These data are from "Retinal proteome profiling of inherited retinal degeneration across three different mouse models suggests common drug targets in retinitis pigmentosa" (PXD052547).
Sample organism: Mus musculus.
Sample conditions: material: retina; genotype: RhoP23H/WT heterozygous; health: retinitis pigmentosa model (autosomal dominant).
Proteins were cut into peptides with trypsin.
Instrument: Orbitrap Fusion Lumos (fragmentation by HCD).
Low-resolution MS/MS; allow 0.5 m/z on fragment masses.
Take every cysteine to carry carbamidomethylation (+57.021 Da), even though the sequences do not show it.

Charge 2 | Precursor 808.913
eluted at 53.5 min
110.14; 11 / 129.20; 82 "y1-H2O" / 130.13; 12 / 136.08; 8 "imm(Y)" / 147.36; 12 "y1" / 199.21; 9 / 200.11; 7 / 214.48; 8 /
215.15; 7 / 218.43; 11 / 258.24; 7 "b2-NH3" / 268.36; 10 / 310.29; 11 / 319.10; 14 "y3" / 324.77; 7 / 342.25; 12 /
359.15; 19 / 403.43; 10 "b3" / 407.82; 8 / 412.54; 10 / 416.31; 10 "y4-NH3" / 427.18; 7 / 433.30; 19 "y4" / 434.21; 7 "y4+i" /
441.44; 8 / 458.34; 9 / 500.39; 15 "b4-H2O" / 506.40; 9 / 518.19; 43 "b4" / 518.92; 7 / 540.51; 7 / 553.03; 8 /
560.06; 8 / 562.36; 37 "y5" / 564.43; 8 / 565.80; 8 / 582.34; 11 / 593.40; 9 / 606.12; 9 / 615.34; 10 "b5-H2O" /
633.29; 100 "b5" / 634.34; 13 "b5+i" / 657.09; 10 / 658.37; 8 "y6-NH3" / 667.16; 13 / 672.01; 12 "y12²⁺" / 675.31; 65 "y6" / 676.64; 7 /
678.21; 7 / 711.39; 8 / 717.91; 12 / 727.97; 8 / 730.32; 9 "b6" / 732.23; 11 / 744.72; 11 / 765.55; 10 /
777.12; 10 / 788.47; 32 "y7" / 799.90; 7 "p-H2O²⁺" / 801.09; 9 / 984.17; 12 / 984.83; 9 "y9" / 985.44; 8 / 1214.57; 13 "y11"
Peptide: [-17.0265]-QYKDDPVILENTAK
Probability correct: 0.99
Elemental formula: C72H113N17O25
Theoretical neutral mass: 1615.8094 Da
Matched intensity: 59%
Precursor neutral mass: 1615.811 Da
Residues the ladder does not order: Q1-Y2, T12-A13